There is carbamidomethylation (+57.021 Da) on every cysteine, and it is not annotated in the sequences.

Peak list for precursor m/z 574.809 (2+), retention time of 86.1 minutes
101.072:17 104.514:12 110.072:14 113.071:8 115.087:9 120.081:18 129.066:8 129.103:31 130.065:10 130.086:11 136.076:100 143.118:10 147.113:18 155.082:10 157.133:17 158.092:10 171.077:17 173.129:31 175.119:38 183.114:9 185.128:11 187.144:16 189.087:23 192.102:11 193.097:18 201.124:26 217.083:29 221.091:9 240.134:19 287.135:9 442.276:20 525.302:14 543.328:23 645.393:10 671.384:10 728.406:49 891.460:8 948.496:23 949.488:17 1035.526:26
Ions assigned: [(175.12, "y1"), (442.28, "y4"), (543.33, "y5"), (671.38, "y6"), (728.41, "y7"), (891.46, "y8"), (948.50, "y9"), (1035.53, "y10"), (201.12, "b2"), (158.09, "y1-NH3"), (183.11, "b2-H2O"), (240.13, "b3-H2O"), (173.13, "a2"), (155.08, "int. GP"), (193.10, "int. GY-CO"), (221.09, "int. GY"), (287.14, "int. GQT"), (101.07, "immonium Q"), (136.08, "immonium Y")]
Rank 1: LSGYGQTGPLR
P(correct): 0.99
Other candidates: none in contention
Mods: none
Elemental formula: C50H81N15O16
Calculated monoisotopic mass: 1147.5986 Da
Backbone bonds with an ion: 8 of 10
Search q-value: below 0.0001
Source protein: CoA-transferase family III protein (L490_1215, A0ABR4R9H6)

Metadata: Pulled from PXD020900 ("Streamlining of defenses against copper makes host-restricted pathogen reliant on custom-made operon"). Organism: Bordetella bronchiseptica. Peptides were generated by digestion with trypsin. Measurements were performed with Q Exactive as the instrument.